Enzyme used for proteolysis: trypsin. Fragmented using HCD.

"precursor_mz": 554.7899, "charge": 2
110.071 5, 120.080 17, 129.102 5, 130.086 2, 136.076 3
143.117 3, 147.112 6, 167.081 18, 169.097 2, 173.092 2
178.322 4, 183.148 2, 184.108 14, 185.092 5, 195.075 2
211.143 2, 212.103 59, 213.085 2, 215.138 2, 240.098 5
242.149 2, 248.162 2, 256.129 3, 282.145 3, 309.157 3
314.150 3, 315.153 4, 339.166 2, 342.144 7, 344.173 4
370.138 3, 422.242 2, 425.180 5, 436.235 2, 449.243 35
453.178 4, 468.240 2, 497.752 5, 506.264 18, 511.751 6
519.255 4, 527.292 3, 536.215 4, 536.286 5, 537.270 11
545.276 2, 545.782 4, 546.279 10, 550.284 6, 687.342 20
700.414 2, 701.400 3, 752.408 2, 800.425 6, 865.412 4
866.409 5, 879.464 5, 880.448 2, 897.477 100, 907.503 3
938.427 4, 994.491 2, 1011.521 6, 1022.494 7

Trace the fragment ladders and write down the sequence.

The neutral mass calculated from the precursor m/z 554.7899 and charge 2+ is 1107.565 Da.

y series | from C-terminus | start H2O + H+ (19.018):
y1 147.112: +128.094 = K
y2 248.162: +101.050 = T
y4 436.235: +188.073 = perhaps G + M, or S + T (order unknown)
y5 550.284: +114.049 = N
y6 687.342: +137.058 = H
y7 800.425: +113.083 = L/I
y8 897.477: +97.052 = P
y9 1011.521: +114.044 = N
Mass difference, last y ion to MH+: 97.05 = P

b ladder from the N-terminus, baseline proton = 1.007:
b2 212.103: +211.096 = perhaps N + P (order unknown)
b3 309.157: +97.054 = P
b4 422.242: +113.085 = L/I

These singly charged ions give only part of the sequence: PNPLHN(188.073 Da)TK. Mass does not tell L from I, so L stands for either.

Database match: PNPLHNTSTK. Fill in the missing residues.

TS weighs 188.080, for the gap of 188.073.
The whole peptide comes to 1107.567 Da, against 1107.565 measured.

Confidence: 0.99
Peak assignments:
mz,ion
110.071,immonium H
129.102,y1-H2O+
130.086,y1-NH3+
147.112,y1+
183.148,int(PL-CO)
184.108,a2+
195.075,b2-NH3+
211.143,int(PL)
212.103,b2+
248.162,y2+
309.157,b3+
344.173,y6++
422.242,b4+
436.235,y4+
449.243,y8++
497.752,y9-NH3++
506.264,y9++
545.782,precursor-H2O++
546.279,precursor-NH3++
550.284,y5+
687.342,y6+
800.425,y7+
879.464,y8-H2O+
880.448,y8-NH3+
897.477,y8+
994.491,y9-NH3+
1011.521,y9+